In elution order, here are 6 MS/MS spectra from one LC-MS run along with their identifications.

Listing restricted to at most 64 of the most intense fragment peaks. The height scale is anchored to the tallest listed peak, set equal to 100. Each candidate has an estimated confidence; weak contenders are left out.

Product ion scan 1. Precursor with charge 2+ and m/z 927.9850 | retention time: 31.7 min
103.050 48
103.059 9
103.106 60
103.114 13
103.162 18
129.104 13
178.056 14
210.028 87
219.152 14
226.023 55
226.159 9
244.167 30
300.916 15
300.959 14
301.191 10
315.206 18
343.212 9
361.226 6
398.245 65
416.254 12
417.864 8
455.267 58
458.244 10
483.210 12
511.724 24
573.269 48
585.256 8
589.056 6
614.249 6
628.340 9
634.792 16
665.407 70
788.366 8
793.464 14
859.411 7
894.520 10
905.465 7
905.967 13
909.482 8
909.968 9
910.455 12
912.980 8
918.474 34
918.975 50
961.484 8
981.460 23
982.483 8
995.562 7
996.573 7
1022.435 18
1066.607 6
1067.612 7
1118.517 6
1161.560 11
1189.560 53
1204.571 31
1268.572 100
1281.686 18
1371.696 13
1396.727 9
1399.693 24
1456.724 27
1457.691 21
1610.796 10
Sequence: SVRDDSQATTGAPLGPGPK at M+1
Match probability: 99%
Modifications: none; Formula: C77H128N24O29; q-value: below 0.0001; Source protein: Dipeptidase PepV (pepV, A0AB35G019); Organism: Leuconostoc gelidum
Identified fragments: {"129.104": "y1-H2O", "226.159": "y2-H2O", "244.167": "y2", "301.191": "y3", "343.212": "b3", "398.245": "y4", "455.267": "y5", "458.244": "b4", "573.269": "b5", "665.407": "y7", "788.366": "b7", "793.464": "y9", "859.411": "b8", "894.520": "y10", "918.474": "precursor-H2O++", "918.975": "precursor-NH3++", "995.562": "y11", "996.573": "y11 iso1", "1066.607": "y12", "1067.612": "y12 iso1", "1118.517": "b11", "1161.560": "a12", "1189.560": "b12", "1281.686": "y14", "1371.696": "a14", "1396.727": "y15", "1399.693": "b14", "1456.724": "b15", "1610.796": "b17"}

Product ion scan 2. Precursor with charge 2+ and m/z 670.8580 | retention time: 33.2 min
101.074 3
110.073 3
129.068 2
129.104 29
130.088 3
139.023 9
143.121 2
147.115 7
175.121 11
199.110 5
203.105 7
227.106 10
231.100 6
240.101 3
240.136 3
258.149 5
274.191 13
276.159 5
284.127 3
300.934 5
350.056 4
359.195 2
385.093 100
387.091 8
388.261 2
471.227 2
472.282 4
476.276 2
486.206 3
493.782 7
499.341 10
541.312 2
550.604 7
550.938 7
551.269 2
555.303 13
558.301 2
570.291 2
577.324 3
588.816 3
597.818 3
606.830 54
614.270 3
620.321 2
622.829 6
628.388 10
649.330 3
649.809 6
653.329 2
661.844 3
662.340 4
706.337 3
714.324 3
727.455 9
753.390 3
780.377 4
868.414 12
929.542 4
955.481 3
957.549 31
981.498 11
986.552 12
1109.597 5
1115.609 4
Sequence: TEKIDNYSIEK at M+1
Match probability: 90%
Modifications: none; Formula: C58H94N14O22; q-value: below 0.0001
Identified fragments: {"129.104": "y1-H2O", "130.088": "y1-NH3", "147.115": "y1", "203.105": "a2", "231.100": "b2", "258.149": "y2-H2O", "276.159": "y2", "359.195": "b3", "472.282": "b4", "476.276": "y4", "555.303": "y9++", "753.390": "y6", "868.414": "y7", "981.498": "y8", "1109.597": "y9"}

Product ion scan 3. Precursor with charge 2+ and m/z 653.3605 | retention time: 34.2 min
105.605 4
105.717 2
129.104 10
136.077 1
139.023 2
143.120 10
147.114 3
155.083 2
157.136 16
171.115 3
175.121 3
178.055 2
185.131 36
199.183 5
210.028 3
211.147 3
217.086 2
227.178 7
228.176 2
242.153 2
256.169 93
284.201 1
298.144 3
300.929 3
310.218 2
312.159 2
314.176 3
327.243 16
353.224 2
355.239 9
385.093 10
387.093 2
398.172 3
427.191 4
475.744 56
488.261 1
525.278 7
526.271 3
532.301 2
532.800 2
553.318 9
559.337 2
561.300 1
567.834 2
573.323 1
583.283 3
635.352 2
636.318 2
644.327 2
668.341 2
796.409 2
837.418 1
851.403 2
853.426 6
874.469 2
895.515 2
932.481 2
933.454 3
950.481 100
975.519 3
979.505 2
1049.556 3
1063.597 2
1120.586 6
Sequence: AIAVPGGADKYSR at M+1
Match probability: 99%
Modifications: none; Formula: C57H93N17O18; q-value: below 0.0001
Identified fragments: {"136.077": "immonium Y", "143.120": "AV-CO internal", "155.083": "PG internal", "157.136": "a2", "171.115": "AV internal", "175.121": "y1", "185.131": "b2", "228.176": "a3", "256.169": "b3", "284.201": "IAV internal", "327.243": "a4", "355.239": "b4", "398.172": "PGGAD internal", "475.744": "y9++", "525.278": "y10++", "526.271": "PGGADK internal", "553.318": "y4", "668.341": "y5", "796.409": "y7", "853.426": "y8", "933.454": "y9-NH3", "950.481": "y9", "1049.556": "y10", "1120.586": "y11"}

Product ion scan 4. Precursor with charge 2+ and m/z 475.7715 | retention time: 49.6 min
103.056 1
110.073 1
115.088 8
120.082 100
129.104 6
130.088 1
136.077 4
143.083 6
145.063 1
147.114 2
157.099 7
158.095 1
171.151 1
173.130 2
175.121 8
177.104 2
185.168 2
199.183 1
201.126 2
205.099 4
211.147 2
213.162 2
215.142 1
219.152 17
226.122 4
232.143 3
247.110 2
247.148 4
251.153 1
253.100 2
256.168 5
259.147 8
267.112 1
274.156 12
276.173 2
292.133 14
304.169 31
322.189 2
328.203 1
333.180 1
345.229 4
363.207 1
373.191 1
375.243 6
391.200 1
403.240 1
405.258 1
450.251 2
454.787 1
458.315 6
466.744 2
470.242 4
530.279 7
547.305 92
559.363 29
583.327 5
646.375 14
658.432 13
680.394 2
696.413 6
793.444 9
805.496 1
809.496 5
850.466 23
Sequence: VGFVPQFR at M+1
Match probability: 99%
Modifications: none; Formula: C46H68N12O10; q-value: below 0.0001
Identified fragments: {"120.082": "immonium F", "129.104": "a2", "157.099": "b2", "158.095": "y1-NH3", "175.121": "y1", "177.104": "GF-CO internal", "205.099": "GF internal", "219.152": "FV-CO internal", "226.122": "PQ internal", "247.148": "FV internal", "274.156": "y4++", "276.173": "a3", "304.169": "b3", "322.189": "y2", "373.191": "PQF internal", "375.243": "a4", "403.240": "b4", "450.251": "y3", "530.279": "y4-NH3", "547.305": "y4", "646.375": "y5", "793.444": "y6", "850.466": "y7"}

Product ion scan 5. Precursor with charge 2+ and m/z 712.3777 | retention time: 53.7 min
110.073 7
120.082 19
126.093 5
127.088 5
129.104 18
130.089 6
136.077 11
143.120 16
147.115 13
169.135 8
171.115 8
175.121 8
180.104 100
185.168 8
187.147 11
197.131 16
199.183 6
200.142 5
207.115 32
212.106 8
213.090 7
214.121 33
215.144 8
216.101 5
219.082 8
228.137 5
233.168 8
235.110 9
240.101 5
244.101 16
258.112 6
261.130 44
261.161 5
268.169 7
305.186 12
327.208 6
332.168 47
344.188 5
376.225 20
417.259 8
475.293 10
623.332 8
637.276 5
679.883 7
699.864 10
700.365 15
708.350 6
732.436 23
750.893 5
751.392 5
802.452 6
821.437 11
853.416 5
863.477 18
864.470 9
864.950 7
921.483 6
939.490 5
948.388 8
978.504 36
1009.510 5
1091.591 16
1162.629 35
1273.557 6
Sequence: LM[Oxidation]ALDMGSLVAGTK at M+1
Match probability: 99%
Modifications: oxidation on M2; Formula: C60H107N15O20S2; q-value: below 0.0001
Identified fragments: {"129.104": "y1-H2O", "130.089": "y1-NH3", "147.115": "y1", "197.131": "b2-CH4SO", "228.137": "VAG internal", "261.130": "b2", "268.169": "b3-CH4SO", "305.186": "y3", "332.168": "b3", "376.225": "y4", "475.293": "y5", "679.883": "precursor-CH4SO++", "732.436": "y8", "863.477": "y9", "978.504": "y10", "1091.591": "y11", "1162.629": "y12"}

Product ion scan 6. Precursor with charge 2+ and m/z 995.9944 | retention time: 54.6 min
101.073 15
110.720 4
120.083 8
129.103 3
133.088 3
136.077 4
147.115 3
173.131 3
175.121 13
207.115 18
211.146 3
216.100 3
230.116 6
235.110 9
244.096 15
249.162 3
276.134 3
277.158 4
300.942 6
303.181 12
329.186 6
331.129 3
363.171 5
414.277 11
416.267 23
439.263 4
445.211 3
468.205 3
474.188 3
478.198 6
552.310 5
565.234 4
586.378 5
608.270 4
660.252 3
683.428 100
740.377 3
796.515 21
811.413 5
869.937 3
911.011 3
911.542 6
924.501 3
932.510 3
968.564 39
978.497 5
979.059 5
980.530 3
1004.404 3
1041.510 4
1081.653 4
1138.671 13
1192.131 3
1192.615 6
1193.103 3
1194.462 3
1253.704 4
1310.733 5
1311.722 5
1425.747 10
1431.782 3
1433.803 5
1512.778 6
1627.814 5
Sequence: SFQDSN[Deamidated]GDGIGDIPGIIQR at M+1
Match probability: 90%
Modifications: deamidation on N6; Formula: C84H132N24O32
Identified fragments: {"101.073": "immonium Q", "120.083": "immonium F", "175.121": "y1", "207.115": "a2", "211.146": "IP internal", "216.100": "QD-CO internal", "235.110": "b2", "244.096": "QD internal", "303.181": "y2", "331.129": "QDS internal", "363.171": "b3", "416.267": "y3", "478.198": "b4", "565.234": "b5", "586.378": "y5", "683.428": "y6", "796.515": "y7", "911.542": "y8", "968.564": "y9", "1004.404": "b10-H2O", "1081.653": "y10", "1138.671": "y11", "1194.462": "b12", "1253.704": "y12", "1310.733": "y13", "1425.747": "y14", "1512.778": "y15", "1627.814": "y16"}

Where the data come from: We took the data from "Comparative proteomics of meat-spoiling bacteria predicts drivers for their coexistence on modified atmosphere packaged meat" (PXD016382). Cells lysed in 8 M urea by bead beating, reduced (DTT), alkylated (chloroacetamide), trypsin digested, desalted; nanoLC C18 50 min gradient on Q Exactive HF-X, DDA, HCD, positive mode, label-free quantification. Sample conditions: material: bacterial cells; medium: meat simulation medium; time: exponential growth phase. For digestion, trypsin was used. MS2 spectra: HCD, acquired on Q Exactive HF-X.